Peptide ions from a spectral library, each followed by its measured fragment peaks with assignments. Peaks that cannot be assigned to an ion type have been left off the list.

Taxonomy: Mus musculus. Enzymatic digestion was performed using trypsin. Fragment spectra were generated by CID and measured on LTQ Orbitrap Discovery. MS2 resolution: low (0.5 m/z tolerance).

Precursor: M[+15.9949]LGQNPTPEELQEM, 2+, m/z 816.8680
446.23;15 <b4>
560.38;74 <b5>
629.19;26 <a6>
649.25;23 <y5>
740.49;16 <b7-H2O>
758.12;100 <b7>
759.03;18 <b7 M+1>
807.64;76 <parent-H2O++>
875.39;89 <y7>
984.38;27 <b9>
1073.38;71 <y9>
1113.59;51 <b10>
1187.52;44 <y10>
1226.64;75 <b11>
1354.50;94 <b12>
Probability: 99%